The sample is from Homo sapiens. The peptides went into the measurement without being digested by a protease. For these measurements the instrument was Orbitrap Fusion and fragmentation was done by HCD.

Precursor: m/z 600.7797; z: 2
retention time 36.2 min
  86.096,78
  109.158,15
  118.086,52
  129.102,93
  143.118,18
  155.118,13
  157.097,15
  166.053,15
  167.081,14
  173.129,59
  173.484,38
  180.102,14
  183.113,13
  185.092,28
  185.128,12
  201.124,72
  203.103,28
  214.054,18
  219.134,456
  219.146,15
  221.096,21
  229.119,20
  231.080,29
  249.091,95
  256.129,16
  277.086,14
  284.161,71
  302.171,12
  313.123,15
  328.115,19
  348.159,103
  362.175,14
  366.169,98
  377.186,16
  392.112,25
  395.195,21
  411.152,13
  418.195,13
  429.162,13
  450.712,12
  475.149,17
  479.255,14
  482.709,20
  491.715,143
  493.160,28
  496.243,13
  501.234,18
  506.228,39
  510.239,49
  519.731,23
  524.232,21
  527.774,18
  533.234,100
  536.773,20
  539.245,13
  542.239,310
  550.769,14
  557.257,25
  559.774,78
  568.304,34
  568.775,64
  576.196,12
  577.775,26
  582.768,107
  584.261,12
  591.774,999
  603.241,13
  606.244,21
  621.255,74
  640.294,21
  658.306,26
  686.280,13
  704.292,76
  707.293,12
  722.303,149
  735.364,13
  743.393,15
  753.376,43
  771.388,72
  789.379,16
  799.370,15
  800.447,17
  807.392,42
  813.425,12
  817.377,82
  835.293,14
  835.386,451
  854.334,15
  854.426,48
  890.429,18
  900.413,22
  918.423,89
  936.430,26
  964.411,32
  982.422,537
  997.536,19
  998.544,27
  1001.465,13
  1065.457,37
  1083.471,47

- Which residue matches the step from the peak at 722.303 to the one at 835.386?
  Gap of 113.083 observed, consistent with residue mass 113.084 for leucine or isoleucine (L/I).

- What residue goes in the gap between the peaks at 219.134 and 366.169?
  Spacing 147.035 -> methionine (M) with oxidation, residue mass 147.035.

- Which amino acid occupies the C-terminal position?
  V = valine.

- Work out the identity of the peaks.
  118.086 [y1 +V], 219.134 [y2 +T], 366.169 [y3 +M(+15.99)], 479.255 [y4 +L], 722.303 [b5], 835.386 [b6 +L], 418.195 [b6^2], 982.422 [b7 +M(+15.99)], 491.715 [b7^2], 1083.471 [b8 +T], 542.239 [b8^2], 201.124 [y2-H2O], 302.171 [y3-CH4SO], 348.159 [y3-H2O], 704.292 [b5-H2O], 817.377 [b6-H2O], 918.423 [b7-CH4SO], 964.411 [b7-H2O], 482.709 [b7-H2O^2], 1065.457 [b8-H2O], 533.234 [b8-H2O^2], 185.092 [a2], 807.392 [a6], 568.775 [parent-CH4SO^2], 591.774 [parent-H2O^2], 221.096 [internal M(+15.99)T-CO], 231.080 [internal M(+15.99)T-H2O], 249.091 [internal M(+15.99)T], 362.175 [internal LM(+15.99)T], 584.261 [internal HWLM(+15.99)], 86.096 [Imm-L/I]

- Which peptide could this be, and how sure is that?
  (-17.03)-QTWHWLM(+15.99)TV
Confidence in the match: very strong

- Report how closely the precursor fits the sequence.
  The deviation from the calculated m/z of 600.7790 is +1.2 ppm.